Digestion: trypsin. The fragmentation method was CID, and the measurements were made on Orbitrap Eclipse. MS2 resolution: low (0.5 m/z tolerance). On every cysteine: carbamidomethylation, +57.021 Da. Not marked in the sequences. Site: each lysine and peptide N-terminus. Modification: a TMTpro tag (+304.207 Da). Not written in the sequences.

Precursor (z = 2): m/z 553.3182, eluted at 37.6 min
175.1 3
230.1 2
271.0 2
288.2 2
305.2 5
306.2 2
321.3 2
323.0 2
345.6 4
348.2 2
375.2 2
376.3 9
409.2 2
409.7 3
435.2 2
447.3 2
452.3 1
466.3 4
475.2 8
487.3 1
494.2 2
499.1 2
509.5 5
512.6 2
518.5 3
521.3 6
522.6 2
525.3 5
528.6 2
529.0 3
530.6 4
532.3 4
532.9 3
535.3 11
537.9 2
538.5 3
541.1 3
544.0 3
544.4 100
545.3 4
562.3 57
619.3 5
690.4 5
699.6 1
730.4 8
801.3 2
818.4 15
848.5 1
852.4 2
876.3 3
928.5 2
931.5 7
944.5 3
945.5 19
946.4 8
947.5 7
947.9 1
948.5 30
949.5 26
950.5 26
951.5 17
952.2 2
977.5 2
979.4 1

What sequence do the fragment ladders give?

The neutral mass is 1104.622 Da for the 2+ precursor at m/z 553.3182.

y series | from C-terminus | start H2O + H+ (19.018):
y1 175.1: +156.1 = R
y2 288.2: +113.1 = L/I
y? 730.4: +442.2 = a stretch that the mass alone does not identify
Last y -> MH+ (whole peptide): 375.2 = A with the terminal +304.21

Series: b; read from: N-terminus; start: a proton (1.007):
b1 376.3: +375.3 = A with the terminal +304.21
b2 447.3: +71.0 = A
b3 562.3: +115.0 = D
b4 619.3: +57.0 = G
b5 690.4: +71.1 = A
b6 818.4: +128.0 = Q
b7 931.5: +113.1 = L/I
From the end of the b ladder to the whole peptide (MH+, less water): 156.1 = R

For the matched peptide, AADGAQLR, the calculated mass is 1104.621 Da. Telling L from I takes more than these masses.

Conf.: secure
Peak identities: [(175.1, "y1"), (288.2, "y2"), (376.3, "b1"), (447.3, "b2"), (562.3, "b3"), (619.3, "b4"), (690.4, "b5"), (730.4, "y7"), (801.3, "b6-17"), (818.4, "b6"), (931.5, "b7")]